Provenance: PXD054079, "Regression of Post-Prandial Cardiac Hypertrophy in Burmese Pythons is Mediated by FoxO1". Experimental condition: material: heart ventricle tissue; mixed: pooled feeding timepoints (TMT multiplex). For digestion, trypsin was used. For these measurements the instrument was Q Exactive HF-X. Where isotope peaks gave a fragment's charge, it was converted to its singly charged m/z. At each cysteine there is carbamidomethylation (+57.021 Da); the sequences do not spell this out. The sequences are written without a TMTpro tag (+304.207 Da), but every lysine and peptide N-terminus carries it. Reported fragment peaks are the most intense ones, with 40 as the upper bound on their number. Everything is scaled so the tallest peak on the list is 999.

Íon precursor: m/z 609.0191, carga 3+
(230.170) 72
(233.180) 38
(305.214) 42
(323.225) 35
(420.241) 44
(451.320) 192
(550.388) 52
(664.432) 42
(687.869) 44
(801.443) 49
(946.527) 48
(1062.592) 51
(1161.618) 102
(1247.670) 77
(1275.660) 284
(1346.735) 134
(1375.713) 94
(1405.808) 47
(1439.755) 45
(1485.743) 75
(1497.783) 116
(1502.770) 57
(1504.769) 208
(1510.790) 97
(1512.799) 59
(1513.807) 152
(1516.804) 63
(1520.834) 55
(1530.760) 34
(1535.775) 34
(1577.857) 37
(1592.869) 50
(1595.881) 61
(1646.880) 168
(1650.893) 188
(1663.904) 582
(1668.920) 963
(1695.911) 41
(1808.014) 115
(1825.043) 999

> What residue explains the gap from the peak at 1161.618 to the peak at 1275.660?
Gap of 114.042 observed, consistent with residue mass 114.043 for asparagine (N).

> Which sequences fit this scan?
DREIQTNNVK
Certainty: high, 99%
Close rivals: none

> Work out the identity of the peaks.
* 1825.04 = parent
* 1275.66 = b8
* 451.32 = y1
* 1161.62 = b7
* 1247.67 = a8
* 550.39 = y2
* 801.44 = b4-NH3
* 946.53 = b5
* 1405.81 = y9
* 420.24 = b1
* 687.87 = b9^2
* 664.43 = y3
* 305.21 = whole tag